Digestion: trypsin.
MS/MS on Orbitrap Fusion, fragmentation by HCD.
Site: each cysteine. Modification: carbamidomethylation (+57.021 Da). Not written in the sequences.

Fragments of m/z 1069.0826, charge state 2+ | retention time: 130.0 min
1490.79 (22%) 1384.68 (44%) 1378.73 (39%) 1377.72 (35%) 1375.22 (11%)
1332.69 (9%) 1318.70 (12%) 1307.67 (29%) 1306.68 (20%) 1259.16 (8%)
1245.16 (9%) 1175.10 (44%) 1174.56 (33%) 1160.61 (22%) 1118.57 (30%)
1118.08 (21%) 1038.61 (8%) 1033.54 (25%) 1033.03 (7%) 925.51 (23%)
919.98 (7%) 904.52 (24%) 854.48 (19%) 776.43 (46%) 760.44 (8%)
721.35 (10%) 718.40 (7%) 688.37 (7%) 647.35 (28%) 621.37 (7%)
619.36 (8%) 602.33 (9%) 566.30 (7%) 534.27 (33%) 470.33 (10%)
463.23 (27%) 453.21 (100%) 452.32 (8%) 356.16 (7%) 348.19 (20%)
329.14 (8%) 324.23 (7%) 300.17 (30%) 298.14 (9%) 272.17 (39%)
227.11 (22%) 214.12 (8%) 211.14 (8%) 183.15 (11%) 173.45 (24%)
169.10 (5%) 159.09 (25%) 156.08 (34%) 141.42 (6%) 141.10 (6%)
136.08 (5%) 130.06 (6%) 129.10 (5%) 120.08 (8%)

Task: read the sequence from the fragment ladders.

With a charge of 2+, the precursor at m/z 1069.0826 amounts to 2136.151 Da as a neutral molecule.

y series, read from the C-terminus, starting from water plus a proton (19.018):
y1 156.08: +137.06 = H
y2 227.11: +71.03 = A
y3 356.16: +129.05 = E
y4 453.21: +97.05 = P
y5 566.30: +113.09 = L/I
y7 776.43: +210.13 = possibly L/I + P (order not shown)
y8 904.52: +128.09 = K
y? 1306.68: +402.16 = a gap, left open
y? 1377.72: +71.04 = A
y? 1490.79: +113.07 = L/I
Delta (MH+ - last y): 646.37 = a gap, left open

Series: b; read from: N-terminus; start: a proton (1.007):
b2 300.17: +299.16 = possibly L/I + W (order not shown)
b3 463.23: +163.06 = Y
b4 534.27: +71.04 = A
b5 647.35: +113.08 = L/I
b6 760.44: +113.09 = L/I

Putting the steps together: [gap 299.16]YALLA[gap 402.16]K[gap 210.13]LPEAH. This is not a full sequence. Each L may be isoleucine.

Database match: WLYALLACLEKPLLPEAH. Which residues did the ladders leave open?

WL weighs 299.163, for the gap of 299.16.
C(+57.02)LE weighs 402.157, for the gap of 402.16.
PL weighs 210.137, for the gap of 210.13.
Its calculated mass is 2136.144 Da, and the precursor gives 2136.151.

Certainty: firm, 99%
Ion assignments:
- imm Y, 136.08
- y1, 156.08
- imm W, 159.09
- internal PL-CO, 183.15
- internal PL, 211.14
- y2, 227.11
- a2, 272.17
- internal PEA, 298.14
- b2, 300.17
- internal PLL, 324.23
- internal LYA, 348.19
- y3, 356.16
- internal KPLL, 452.32
- y4, 453.21
- b3, 463.23
- b4, 534.27
- y5, 566.30
- b5, 647.35
- b6, 760.44
- y7, 776.43
- y8, 904.52
- y11, 1306.68
- y11 isotope, 1307.67
- y12, 1377.72
- y12 isotope, 1378.73
- y13, 1490.79